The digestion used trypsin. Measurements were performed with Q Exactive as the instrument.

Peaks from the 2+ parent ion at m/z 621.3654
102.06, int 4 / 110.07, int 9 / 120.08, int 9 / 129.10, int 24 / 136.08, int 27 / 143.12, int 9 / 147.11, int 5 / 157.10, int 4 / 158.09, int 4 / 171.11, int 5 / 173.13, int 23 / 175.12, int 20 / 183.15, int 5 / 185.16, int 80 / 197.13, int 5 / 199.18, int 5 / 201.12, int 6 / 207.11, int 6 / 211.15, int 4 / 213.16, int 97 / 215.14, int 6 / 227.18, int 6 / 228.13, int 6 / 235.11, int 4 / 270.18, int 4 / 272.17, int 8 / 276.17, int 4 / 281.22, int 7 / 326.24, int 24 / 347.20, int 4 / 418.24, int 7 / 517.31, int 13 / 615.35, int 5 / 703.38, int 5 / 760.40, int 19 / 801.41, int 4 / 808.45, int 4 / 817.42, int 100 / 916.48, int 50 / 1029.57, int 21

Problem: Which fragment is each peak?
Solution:
| m/z | ion |
|---|---|
| 175.12 | y1 +R |
| 276.17 | y2 +T |
| 347.20 | y3 +A |
| 418.24 | y4 +A |
| 517.31 | y5 +V |
| 703.38 | y7 +GE |
| 760.40 | y8 +G |
| 817.42 | y9 +G |
| 916.48 | y10 +V |
| 1029.57 | y11 +L |
| 213.16 | b2 +VL |
| 326.24 | b3 +L |
| 158.09 | y1-NH3 |
| 185.16 | a2 |
| 129.10 | VG-CO internal |
| 143.12 | VA-CO internal |
| 157.10 | VG internal |
| 171.11 | VA internal |
| 199.18 | LL-CO internal |
| 227.18 | LL internal |
| 270.18 | LVG internal |
| 102.06 | imm E |

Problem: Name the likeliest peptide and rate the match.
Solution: VLLVGGGEVAATR
Estimated probability: 99%
Close rivals: nothing close

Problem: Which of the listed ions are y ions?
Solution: y1, y2, y3, y4, y5, y7, y8, y9, y10 and y11.